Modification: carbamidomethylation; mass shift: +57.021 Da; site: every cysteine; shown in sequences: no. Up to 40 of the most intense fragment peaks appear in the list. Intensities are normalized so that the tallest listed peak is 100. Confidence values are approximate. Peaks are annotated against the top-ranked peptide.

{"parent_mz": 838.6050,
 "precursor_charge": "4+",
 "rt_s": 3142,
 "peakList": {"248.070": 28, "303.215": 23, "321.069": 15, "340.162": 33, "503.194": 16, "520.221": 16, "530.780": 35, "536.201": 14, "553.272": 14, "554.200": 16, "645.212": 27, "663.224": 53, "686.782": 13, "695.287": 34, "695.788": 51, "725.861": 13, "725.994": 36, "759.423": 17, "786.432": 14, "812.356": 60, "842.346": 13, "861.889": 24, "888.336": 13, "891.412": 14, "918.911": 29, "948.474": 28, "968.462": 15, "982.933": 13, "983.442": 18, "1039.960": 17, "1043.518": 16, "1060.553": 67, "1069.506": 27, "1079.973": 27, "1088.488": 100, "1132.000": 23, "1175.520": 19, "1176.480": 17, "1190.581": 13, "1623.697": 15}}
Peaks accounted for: 303.215 (y2 +RK), 1060.553 (y9), 530.780 (y9²⁺), 1623.697 (y13), 812.356 (y13²⁺), 861.889 (y14²⁺ +V), 918.911 (y15²⁺ +N), 982.933 (y16²⁺ +Q), 1039.960 (y17²⁺ +N), 1088.488 (y18²⁺ +P), 725.994 (y18³⁺), 1132.000 (y19²⁺ +S), 1175.520 (y20²⁺ +S), 248.070 (b2 +SC), 503.194 (b5 +GPT), 663.224 (b6 +C), 888.336 (b8 +PQ), 1079.973 (y18-NH3²⁺), 645.212 (b6-H2O), 340.162 (internal PQN), 553.272 (internal PNQNV), 983.442 (y16²⁺ iso1)
Candidate: SCGPTCPQNSSPNQNVCECNPGFNLNDRK (prob. 99%)
Theoretical neutral mass: 3350.3921 Da | Intensity explained: 67% | Cleavages seen: 14 of 28 | Stretches of unproven order: S1-C2, G3-T5, P7-Q8, C17-N20, P21-D27, R28-K29

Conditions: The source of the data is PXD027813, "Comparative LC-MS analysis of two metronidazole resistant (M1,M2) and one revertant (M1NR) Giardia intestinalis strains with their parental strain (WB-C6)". The sample was obtained from Giardia lamblia ATCC 50803. Proteomic comparison of two UV-mutagenesis-derived, in vitro selected metronidazole-resistant Giardia intestinalis lines (M1, M2) and a spontaneous sensitive revertant (M1NR) with their parental line WB-C6, to find changes underlying metronidazole resistance. Four replicates per line were grown without metronidazole; M1 was also grown with 20 µM metronidazole. Sample details: material: trophozoite cells; medium: TYI-S-33; strain: WB-C6; genotype: parental, metronidazole sensitive. For digestion, trypsin was used. Spectra were acquired by HCD fragmentation; the instrument was Q Exactive Plus.